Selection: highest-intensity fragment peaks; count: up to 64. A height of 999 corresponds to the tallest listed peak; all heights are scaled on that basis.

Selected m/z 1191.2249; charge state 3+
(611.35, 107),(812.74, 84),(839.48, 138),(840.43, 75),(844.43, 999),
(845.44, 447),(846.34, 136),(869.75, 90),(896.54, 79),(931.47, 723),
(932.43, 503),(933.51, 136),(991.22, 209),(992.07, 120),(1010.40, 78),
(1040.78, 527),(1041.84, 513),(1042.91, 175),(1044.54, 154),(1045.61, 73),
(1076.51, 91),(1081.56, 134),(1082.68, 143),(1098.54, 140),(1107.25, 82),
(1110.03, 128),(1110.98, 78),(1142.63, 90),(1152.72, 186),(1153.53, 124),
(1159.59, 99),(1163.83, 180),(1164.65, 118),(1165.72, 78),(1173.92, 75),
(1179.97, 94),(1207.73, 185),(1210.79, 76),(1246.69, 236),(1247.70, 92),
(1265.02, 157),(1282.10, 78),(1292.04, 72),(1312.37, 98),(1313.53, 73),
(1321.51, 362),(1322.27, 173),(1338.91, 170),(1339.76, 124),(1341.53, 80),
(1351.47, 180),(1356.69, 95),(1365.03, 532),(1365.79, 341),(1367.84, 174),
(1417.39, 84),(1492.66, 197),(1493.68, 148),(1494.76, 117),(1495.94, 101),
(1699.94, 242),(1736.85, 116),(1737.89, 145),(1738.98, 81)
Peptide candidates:
1) (ac)-AAVVEVEVGGGAAGERELDEVDMSDLSPEEQWR: 99%
Modified residues: acetylation on the N-terminus; Theoretical neutral mass: 3570.6420 Da; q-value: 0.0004; Taxon: Homo sapiens; Measured neutral mass: 3570.653 Da; Order taken from the database: A1-V6, E7-V8, G14-E17, D19-E20, D22-M23, P28-R33
Assignments:
(611.35, 107) "b6",(812.74, 84) "b17(2+)",(839.48, 138) "b8",(840.43, 75) "b8+i",(844.43, 999) "y6",
(845.44, 447) "y6+i",(846.34, 136) "?",(869.75, 90) "?",(896.54, 79) "b9",(931.47, 723) "y7",
(932.43, 503) "y7+i",(933.51, 136) "?",(991.22, 209) "b20(2+)",(992.07, 120) "?",(1010.40, 78) "b11",
(1040.78, 527) "b21(2+)",(1041.84, 513) "?",(1042.91, 175) "?",(1044.54, 154) "y8",(1045.61, 73) "y8+i",
(1076.51, 91) "?",(1081.56, 134) "b12",(1082.68, 143) "?",(1098.54, 140) "?",(1107.25, 82) "?",
(1110.03, 128) "?",(1110.98, 78) "?",(1142.63, 90) "y9-NH3",(1152.72, 186) "b13",(1153.53, 124) "b13+i",
(1159.59, 99) "y9",(1163.83, 180) "b23(2+)",(1164.65, 118) "?",(1165.72, 78) "?",(1173.92, 75) "?",
(1179.97, 94) "?",(1207.73, 185) "?",(1210.79, 76) "y20(2+)",(1246.69, 236) "y10",(1247.70, 92) "y10+i",
(1265.02, 157) "b25(2+)",(1282.10, 78) "?",(1292.04, 72) "?",(1312.37, 98) "b26-H2O(2+)",(1313.53, 73) "?",
(1321.51, 362) "b26(2+)",(1322.27, 173) "?",(1338.91, 170) "y24(2+)",(1339.76, 124) "?",(1341.53, 80) "?",
(1351.47, 180) "?",(1356.69, 95) "?",(1365.03, 532) "b27(2+)",(1365.79, 341) "?",(1367.84, 174) "?",
(1417.39, 84) "?",(1492.66, 197) "y12",(1493.68, 148) "y12+i",(1494.76, 117) "?",(1495.94, 101) "?",
(1699.94, 242) "?",(1736.85, 116) "b18",(1737.89, 145) "b18+i",(1738.98, 81) "?"

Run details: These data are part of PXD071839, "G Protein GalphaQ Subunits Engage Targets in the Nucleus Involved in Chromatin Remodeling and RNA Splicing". Sample species: Homo sapiens. Sample details: strain: HEK293A; material: cells; extract: streptavidin pulldown of biotinylated proteins; multiplexed conditions: Galphaq(Q209L)-TurboID, Galphaq(wild type)-TurboID, TurboID-CaaX control. The peptides result from digestion with trypsin. The mass spectrometer used was Orbitrap Fusion, with CID as the fragmentation method. Fragment tolerance: 0.5 m/z.